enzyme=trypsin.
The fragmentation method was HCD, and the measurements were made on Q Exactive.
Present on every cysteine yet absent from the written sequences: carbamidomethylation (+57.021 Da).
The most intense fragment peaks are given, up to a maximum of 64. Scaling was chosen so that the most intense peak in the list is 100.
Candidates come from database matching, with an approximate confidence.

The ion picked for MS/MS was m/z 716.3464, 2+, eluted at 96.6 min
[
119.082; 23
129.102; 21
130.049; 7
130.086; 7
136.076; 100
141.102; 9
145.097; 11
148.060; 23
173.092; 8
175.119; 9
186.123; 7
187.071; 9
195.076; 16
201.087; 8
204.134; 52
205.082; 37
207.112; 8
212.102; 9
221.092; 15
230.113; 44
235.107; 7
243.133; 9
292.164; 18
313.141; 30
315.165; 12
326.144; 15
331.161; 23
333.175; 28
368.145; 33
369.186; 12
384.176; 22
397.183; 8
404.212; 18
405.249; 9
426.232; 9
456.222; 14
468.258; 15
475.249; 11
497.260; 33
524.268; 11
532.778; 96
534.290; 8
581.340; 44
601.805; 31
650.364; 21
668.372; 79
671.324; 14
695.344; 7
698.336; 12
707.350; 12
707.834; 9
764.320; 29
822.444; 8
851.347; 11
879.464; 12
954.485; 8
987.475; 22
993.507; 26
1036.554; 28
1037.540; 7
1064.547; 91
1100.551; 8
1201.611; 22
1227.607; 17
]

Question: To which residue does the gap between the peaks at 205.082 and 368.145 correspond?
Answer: The gap equals 163.063 and corresponds to tyrosine (Y), which has a residue mass of 163.063.

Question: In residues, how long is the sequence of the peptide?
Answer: Length: 14 residues.

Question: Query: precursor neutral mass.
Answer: (m/z − 1.00728) × 2 = 1430.678 Da.

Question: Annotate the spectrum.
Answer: 130.049 (y1-H2O), 136.076 (immonium Y), 148.060 (y1), 187.071 (y2-H2O), 205.082 (y2), 207.112 (internal AY-CO), 212.102 (internal PGG), 221.092 (internal YG), 235.107 (internal AY), 326.144 (internal PGGN), 368.145 (y3), 369.186 (b3), 397.183 (internal PGGNA), 468.258 (b4), 497.260 (b10++), 524.268 (b11-NH3++), 532.778 (b11++), 581.340 (b5), 650.364 (b6-H2O), 668.372 (b6), 707.834 (p-NH3++), 764.320 (y8), 822.444 (b8), 851.347 (y9), 879.464 (b9), 993.507 (b10), 1036.554 (a11), 1064.547 (b11), 1227.607 (b12)

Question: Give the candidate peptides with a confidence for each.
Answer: {"RPDVISPGGNAYGE": "99%"}